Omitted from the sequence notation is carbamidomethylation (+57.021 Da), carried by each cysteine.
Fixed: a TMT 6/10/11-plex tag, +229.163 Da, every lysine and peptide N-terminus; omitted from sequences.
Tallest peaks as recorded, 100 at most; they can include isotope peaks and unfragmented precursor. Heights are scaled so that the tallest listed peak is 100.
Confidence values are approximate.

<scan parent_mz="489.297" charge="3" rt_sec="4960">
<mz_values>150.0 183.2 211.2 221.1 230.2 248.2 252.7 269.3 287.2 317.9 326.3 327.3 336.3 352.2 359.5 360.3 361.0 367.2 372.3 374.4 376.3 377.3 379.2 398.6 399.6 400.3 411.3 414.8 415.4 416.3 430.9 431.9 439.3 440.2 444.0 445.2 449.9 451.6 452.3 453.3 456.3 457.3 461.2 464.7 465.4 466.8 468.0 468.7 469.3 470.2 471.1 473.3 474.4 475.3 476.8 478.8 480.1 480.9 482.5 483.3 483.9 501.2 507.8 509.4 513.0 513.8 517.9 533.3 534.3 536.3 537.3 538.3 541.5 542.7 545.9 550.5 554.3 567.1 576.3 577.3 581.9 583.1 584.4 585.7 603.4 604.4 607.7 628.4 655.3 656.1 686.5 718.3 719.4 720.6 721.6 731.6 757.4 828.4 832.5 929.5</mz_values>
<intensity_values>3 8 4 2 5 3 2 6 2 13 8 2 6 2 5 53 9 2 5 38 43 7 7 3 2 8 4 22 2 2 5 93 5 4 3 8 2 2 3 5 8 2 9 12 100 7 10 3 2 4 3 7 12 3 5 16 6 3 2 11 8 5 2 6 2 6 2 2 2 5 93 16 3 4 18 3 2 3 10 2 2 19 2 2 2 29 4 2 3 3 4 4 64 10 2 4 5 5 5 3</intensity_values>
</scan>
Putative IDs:
1) GLHPLDIDK, 99%
PTMs: only the fixed ones
Chemical formula: C61[13C]8H114N14[15N]2O18
Monoisotopic mass: 1464.8706 Da
Bond coverage: 7 of 8
Source protein: MCM OB domain-containing protein (PAPYR_488, A0ABQ8UVM3)
Protein positions: 203-211
Measured neutral mass: 1464.869 Da
Residues whose order the peaks leave open: I7-D8
Fragment ions:
m/z 287.2: b1
m/z 317.9: b4(2+)
m/z 360.3: y4(2+)
m/z 372.3: a2
m/z 374.4: b5(2+)
m/z 376.3: y1
m/z 377.3: y1 M+1
m/z 400.3: b2
m/z 431.9: b6(2+)
m/z 465.4: y6(2+)
m/z 473.3: y2-18
m/z 474.4: y2-17
m/z 475.3: y2-17 M+1
m/z 483.3: p-18(3+)
m/z 509.4: a3
m/z 537.3: b3
m/z 538.3: b3 M+1
m/z 545.9: b8(2+)
m/z 604.4: y3
m/z 719.4: y4
m/z 720.6: y4 M+1
m/z 832.5: y5
m/z 929.5: y6

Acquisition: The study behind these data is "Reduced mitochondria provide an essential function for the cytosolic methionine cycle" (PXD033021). Taxon: Paratrimastix pyriformis. Conditions of this sample: material: cells; tmt channels: differential centrifugation subcellular fractions (LOPIT). The peptides come from proteins digested with trypsin. Which instrument and fragmentation? Orbitrap Fusion and CID. Low-resolution MS/MS; allow 0.5 m/z on fragment masses.